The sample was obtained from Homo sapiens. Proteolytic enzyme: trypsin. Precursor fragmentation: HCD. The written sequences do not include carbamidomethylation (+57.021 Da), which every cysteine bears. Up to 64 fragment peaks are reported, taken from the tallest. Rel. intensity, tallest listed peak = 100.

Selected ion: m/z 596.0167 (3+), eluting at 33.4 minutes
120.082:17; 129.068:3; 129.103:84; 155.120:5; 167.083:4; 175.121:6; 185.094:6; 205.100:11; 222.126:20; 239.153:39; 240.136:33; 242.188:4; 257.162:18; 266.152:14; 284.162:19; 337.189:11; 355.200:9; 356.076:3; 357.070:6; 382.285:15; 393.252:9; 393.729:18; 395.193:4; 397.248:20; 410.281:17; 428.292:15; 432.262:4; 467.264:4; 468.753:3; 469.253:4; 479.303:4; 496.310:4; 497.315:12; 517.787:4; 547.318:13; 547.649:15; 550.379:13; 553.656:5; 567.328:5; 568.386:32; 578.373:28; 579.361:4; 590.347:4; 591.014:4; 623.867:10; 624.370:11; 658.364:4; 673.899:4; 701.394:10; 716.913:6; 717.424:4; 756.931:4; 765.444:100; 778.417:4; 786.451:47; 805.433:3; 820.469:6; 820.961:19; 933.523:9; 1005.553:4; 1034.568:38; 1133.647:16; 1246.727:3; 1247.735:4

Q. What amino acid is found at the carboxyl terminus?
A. Lysine [K].

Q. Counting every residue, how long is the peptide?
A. Peptide length = 15 residues.

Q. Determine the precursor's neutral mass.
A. By the relation M = (m/z − 1.00728) × 3, M is 1785.028 Da.

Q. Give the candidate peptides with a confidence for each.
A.
1) KQPSVLVTFPKEERK (almost certain)

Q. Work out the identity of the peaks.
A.
ion	m/z
y13^2+	765.444
y1-H2O	129.103
y6	786.451
b2-H2O	239.153
y8	1034.568
b2-NH3	240.136
int PSVL	397.248
int PSV	284.162
y14-NH3^2+	820.961
b2	257.162
y6^2+	393.729
imm F	120.082
y9	1133.647
int PSV-H2O	266.152
y10^2+ iso1	624.370
b3-NH3	337.189
y10^2+	623.867
int PKE	355.200
y7	933.523
int PS	185.094
y12^2+	716.913
b14^2+	820.469
y9^2+	567.328
y3	432.262
y8^2+	517.787
y13-NH3^2+	756.931
prec-NH3^3+	590.347
y10 iso1	1247.735
y7^2+	467.264
int PS-H2O	167.083
y10	1246.727

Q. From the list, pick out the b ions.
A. b2 and b14.

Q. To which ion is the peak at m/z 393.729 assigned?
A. The peak at m/z 393.729 belongs to y6^2+, i.e. the last 6 residues (PKEERK), charge 2+.